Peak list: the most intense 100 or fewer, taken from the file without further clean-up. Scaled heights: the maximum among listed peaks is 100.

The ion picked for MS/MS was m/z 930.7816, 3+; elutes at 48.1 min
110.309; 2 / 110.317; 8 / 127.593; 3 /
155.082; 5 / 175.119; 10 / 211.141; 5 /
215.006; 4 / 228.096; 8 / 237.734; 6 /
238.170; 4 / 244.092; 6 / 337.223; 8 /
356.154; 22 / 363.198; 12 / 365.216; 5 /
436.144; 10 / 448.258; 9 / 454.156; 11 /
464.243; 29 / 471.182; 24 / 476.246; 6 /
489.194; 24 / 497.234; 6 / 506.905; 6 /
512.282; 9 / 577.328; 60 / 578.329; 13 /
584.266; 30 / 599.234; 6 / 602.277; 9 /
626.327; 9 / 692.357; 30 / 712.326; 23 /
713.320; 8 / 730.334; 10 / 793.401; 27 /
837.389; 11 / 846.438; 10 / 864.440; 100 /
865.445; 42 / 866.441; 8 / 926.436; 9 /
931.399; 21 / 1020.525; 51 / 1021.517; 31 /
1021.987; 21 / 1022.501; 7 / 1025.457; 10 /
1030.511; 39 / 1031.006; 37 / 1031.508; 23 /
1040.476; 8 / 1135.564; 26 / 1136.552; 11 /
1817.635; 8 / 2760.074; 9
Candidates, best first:
* SGTQDIQPGPLFNNNADGVATDITSTR via the M+1 peak - highly likely
Chemical formula: C116H185N35O45; Calculated monoisotopic mass: 2788.3264 Da; Explained intensity: 76%; Backbone bonds with an ion: 12 of 26; Protein: Zinc finger CCCH-type antiviral protein 1 (ZC3HAV1, Q7Z2W4); Protein positions: 417-443; Organism: Homo sapiens; Residues the ladder does not order: S1-D5, P8-A16, G18-V19, S25-T26
Annotated peaks: 175.12 is y1; 363.20 is y3; 464.24 is y4; 577.33 is y5; 692.36 is y6; 793.40 is y7; 864.44 is y8; 1020.53 is y10; 1135.56 is y11; 1030.51 is y20^2; 489.19 is b5; 602.28 is b6; 730.33 is b7; 846.44 is y8-H2O; 1021.99 is y20-NH3^2; 228.10 is b3-H2O; 356.15 is b4-H2O; 471.18 is b5-H2O; 584.27 is b6-H2O; 712.33 is b7-H2O; 155.08 is int PG; 244.09 is int QD; 365.22 is int PGPL; 512.28 is int PGPLF; 626.33 is int PGPLFN; 578.33 is y5+i; 865.45 is y8+i; 866.44 is y8+2i; 1031.01 is y20^2+i; 1031.51 is y20^2+2i

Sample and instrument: The sample was taken from Homo sapiens. Digest: trypsin. Acquired with HCD fragmentation.